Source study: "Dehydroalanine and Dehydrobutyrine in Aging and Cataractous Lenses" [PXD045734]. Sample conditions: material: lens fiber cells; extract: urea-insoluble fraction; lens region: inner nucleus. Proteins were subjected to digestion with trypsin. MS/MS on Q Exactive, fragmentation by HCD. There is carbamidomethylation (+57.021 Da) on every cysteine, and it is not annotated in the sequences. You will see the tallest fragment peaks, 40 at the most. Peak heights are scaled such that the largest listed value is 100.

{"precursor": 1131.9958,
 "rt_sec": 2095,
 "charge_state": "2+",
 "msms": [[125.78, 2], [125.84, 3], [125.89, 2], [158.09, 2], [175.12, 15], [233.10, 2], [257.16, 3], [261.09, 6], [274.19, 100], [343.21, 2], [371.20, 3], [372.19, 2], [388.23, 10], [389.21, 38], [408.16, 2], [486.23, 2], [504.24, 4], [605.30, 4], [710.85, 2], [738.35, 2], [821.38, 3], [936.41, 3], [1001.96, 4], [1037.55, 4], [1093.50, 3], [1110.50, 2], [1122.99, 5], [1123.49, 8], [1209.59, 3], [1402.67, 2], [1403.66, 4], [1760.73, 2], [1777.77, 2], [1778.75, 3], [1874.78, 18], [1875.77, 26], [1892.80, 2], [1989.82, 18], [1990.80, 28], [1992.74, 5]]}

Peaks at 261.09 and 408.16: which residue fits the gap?
The match is phenylalanine (F): gap 147.07, residue mass 147.07.

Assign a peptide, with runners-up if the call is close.
MEFTSSCPNVSERSFDN(deam)VR [0.99]

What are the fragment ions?
175.12 → y1
274.19 → y2
389.21 → y3
504.24 → y4
738.35 → y6
1209.59 → y10
605.30 → y10++
710.85 → y12++
1001.96 → y17++
261.09 → b2
408.16 → b3
1874.78 → b16
1989.82 → b17
158.09 → y1-NH3
257.16 → y2-NH3
371.20 → y3-H2O
372.19 → y3-NH3
486.23 → y4-H2O
1093.50 → y9-NH3
1402.67 → y12-H2O
1403.66 → y12-NH3
233.10 → a2
1122.99 → parent-H2O++
1123.49 → parent-NH3++
1875.77 → b16 iso1

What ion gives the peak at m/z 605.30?
m/z 605.30 represents y10++, namely the last 10 residues (VSERSFDNVR), charge 2+.